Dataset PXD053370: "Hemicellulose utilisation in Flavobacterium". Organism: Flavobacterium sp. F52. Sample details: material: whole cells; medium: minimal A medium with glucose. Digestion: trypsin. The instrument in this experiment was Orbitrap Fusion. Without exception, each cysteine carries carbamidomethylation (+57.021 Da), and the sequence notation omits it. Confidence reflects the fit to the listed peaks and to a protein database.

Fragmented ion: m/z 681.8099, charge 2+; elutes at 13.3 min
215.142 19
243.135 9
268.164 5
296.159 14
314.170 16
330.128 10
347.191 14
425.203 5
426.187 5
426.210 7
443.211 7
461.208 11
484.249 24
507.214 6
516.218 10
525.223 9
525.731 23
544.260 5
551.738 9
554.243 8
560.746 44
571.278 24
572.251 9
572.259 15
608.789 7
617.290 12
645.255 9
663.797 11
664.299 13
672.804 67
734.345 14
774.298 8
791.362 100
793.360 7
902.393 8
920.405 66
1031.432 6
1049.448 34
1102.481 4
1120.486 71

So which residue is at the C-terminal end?
K (lysine).

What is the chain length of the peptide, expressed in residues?
Residues: 12.

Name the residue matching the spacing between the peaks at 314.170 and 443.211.
Spacing 129.041 -> glutamate (E), residue mass 129.043.

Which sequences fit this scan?
EIAEEGYSHAEK (prob. 0.99)

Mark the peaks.
347.191 [y3 +AEK], 484.249 [y4 +H], 571.278 [y5 +S], 734.345 [y6 +Y], 791.362 [y7 +G], 920.405 [y8 +E], 1049.448 [y9 +E], 525.223 [y9++], 1120.486 [y10 +A], 560.746 [y10++], 617.290 [y11++ +I], 243.135 [b2 +EI], 314.170 [b3 +A], 443.211 [b4 +E], 572.259 [b5 +E], 902.393 [y8-H2O], 1031.432 [y9-H2O], 516.218 [y9-H2O++], 1102.481 [y10-H2O], 551.738 [y10-H2O++], 296.159 [b3-H2O], 425.203 [b4-H2O], 554.243 [b5-H2O], 215.142 [a2], 544.260 [a5], 672.804 [precursor-H2O++], 330.128 [internal AEE]

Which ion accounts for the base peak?
Identity of m/z 791.362: y7 - the last 7 residues (GYSHAEK), charge 1+.

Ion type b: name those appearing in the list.
b2, b3, b4 and b5.

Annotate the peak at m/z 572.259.
m/z 572.259 corresponds to b5, i.e. the first 5 residues (EIAEE), charge 1+.

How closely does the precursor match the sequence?
The error is -3.4 ppm, given a calculated m/z of 681.8122.